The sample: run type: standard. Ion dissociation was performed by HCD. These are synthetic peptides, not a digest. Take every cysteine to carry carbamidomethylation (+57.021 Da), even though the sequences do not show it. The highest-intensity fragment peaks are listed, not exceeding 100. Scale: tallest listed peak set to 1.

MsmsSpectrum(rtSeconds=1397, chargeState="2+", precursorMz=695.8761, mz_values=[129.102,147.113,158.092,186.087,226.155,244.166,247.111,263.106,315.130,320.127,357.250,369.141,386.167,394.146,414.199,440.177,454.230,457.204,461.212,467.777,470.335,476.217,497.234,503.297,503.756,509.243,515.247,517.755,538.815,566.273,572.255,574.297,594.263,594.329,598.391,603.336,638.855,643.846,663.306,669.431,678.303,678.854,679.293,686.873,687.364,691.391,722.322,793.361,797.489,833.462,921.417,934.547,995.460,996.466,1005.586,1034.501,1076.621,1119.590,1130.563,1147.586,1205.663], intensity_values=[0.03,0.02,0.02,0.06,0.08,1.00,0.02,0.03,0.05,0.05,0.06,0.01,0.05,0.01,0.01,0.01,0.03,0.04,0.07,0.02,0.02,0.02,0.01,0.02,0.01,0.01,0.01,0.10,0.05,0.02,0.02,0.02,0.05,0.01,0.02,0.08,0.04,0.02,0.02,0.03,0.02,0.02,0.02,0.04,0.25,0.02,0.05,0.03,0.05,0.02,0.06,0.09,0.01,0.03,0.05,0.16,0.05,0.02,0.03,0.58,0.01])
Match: NAEAAHQAQLIPK
Est. probability: 0.99
Modified residues: none | Calculated monoisotopic mass: 1389.7365 Da | Mass error: +0.9 ppm | Observed mass: 1389.738 Da
Interpreted peaks: y2 244.166, b11 1147.586, prec-17^2 687.364, b10 1034.501, b10^2 517.755, y8 934.547, y2-18 226.155, y11^2 603.336, b9^2 461.212, b9 921.417, b2 186.087, y3 357.250, b7 722.322, y7 797.489, b6 594.263, b3 315.130, y10^2 538.815, b4 386.167, y9 1005.586, y10 1076.621, prec-18^2 686.873, y12^2 638.855, b5 457.204, y6 669.431, b8 793.361, y1-18 129.102, b11-17 1130.563, y8^2 467.777, a11 1119.590, y1 147.113, a2 158.092, b11^2 574.297, y5 598.391, y4 470.335, y9^2 503.297, b10-17^2 509.243, y11 1205.663, b5-17 440.177, y11-18^2 594.329, b4-17 369.141